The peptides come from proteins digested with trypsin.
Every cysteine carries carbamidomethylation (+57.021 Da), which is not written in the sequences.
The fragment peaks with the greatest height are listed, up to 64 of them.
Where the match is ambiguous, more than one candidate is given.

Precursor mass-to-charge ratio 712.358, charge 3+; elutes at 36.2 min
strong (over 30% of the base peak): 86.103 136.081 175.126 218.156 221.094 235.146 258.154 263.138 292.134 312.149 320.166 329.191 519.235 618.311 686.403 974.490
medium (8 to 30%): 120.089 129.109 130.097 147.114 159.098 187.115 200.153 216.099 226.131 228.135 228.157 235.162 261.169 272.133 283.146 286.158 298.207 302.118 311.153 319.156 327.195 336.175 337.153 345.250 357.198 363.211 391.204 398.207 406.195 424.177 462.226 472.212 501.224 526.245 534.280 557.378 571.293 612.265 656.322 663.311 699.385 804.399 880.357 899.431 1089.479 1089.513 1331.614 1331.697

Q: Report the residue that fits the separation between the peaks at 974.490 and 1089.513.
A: A residue mass of 115.027, that of aspartate (D), matches the observed gap of 115.023.

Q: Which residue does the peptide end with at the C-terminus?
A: It is lysine (K).

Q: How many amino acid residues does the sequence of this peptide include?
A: It contains 20 residues.

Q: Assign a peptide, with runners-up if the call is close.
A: VYGAVVSQNKDGIWVGDEAK, 0.99

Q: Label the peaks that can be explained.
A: 147.11 y1, 218.16 y2, 228.14 GAV internal, 235.15 a2, 263.14 b2, 292.13 YGA internal, 320.17 b3, 329.19 y3-H2O, 357.20 GIW internal, 391.20 b4, 462.23 y4, 501.22 y5-H2O, 519.24 y5, 618.31 y6, 804.40 b8, 899.43 y8-H2O, 974.49 y9, 1089.51 y10, 1331.70 b13

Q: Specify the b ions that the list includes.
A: b2, b3, b4, b8 and b13.

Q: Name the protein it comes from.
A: Acetone carboxylase subunit alpha (EGV97_08830, A0A7Z6V0X4, Helicobacter pylori), residues 253 to 272.

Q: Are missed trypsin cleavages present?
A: 1 altogether: after K10.

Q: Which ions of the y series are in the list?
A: y1, y2, y4, y5, y6, y9 and y10.